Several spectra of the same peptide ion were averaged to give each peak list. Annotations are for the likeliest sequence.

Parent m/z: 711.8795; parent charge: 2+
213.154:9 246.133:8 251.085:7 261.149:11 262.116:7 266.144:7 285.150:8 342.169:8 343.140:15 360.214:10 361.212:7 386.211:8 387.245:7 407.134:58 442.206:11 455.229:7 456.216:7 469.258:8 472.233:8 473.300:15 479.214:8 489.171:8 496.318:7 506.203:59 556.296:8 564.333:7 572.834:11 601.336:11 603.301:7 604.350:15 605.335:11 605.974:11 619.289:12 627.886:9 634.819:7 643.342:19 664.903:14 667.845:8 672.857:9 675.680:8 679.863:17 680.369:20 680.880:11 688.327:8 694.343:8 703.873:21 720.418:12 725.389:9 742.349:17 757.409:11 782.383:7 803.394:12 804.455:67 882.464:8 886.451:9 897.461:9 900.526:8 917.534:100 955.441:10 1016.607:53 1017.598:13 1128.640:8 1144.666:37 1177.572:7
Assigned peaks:
m/z 360.21: y3 +NVK
m/z 473.30: y4 +L
m/z 604.35: y5 +M
m/z 804.46: y7 +SL
m/z 917.53: y8 +L
m/z 1016.61: y9 +V
m/z 1144.67: y10 +Q
m/z 572.83: y10++
m/z 407.13: b3 +M[+15.9949]MQ
m/z 506.20: b4 +V
m/z 619.29: b5 +L
m/z 1177.57: b10
m/z 900.53: y8-NH3
m/z 564.33: y10-NH3++
m/z 343.14: b3-CH4SO
m/z 442.21: b4-CH4SO
m/z 489.17: b4-NH3
m/z 688.33: b6-H2O
m/z 886.45: b8-CH4SO
m/z 251.09: a2
m/z 679.86: p-CH4SO++
m/z 213.15: internal VL
m/z 680.37: p-CH4SO++ 13C
m/z 680.88: p-CH4SO++ 13C2
m/z 1017.60: y9 13C
Top hit: M[+15.9949]MQVLSLMLNVK
Estimated confidence: 55%
Not ruled out: MM[+15.9949]QVLSLMLNVK 45%
The doubt is over which residue is modified.

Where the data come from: The sample was obtained from Zea mays. Acquired with CID fragmentation.